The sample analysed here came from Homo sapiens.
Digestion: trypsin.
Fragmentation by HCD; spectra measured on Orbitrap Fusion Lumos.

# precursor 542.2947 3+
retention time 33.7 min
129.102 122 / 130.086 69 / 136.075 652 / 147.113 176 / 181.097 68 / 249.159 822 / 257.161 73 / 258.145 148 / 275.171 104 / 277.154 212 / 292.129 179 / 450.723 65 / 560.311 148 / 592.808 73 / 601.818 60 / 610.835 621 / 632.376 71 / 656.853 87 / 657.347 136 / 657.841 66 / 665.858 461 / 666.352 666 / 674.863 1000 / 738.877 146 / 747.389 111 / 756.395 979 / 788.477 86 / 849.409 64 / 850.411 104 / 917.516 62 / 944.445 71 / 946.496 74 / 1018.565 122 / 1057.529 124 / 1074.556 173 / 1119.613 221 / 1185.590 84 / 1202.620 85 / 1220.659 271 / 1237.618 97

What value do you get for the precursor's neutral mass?
1623.862 Da; that is (m/z − 1.00728) times 3.

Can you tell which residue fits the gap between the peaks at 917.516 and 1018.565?
The distance between the peaks is 101.049, which fits the residue mass of threonine (T), 101.048.

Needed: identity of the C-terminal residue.
Residue: lysine (K).

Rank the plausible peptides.
IYQTTTERPFIQK, very strong

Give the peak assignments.
y1-H2O at 129.102 | y1-NH3 at 130.086 | immonium Y at 136.075 | y1 at 147.113 | a2 at 249.159 | y2-H2O at 257.161 | y2-NH3 at 258.145 | y2 at 275.171 | b2 at 277.154 | internal-YQ at 292.129 | y9^2+ at 560.311 | y10^2+ at 610.835 | y5 at 632.376 | y11-H2O^2+ at 665.858 | y11-NH3^2+ at 666.352 | y11^2+ at 674.863 | y12-H2O^2+ at 747.389 | y12^2+ at 756.395 | y6 at 788.477 | y7 at 917.516 | y8 at 1018.565 | y9 at 1119.613 | y10 at 1220.659 | b10 at 1237.618

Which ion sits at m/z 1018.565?
The peak at m/z 1018.565 is the ion y8, which here means the last 8 residues (TERPFIQK), charge 1+.

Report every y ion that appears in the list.
y1, y2, y5, y6, y7, y8, y9, y10, y11 and y12.

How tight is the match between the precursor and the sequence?
From the calculated m/z, 542.2946, an error of +0.1 ppm follows.

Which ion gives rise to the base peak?
The signal at m/z 674.863 corresponds to y11^2+, namely the last 11 residues (QTTTERPFIQK), charge 2+.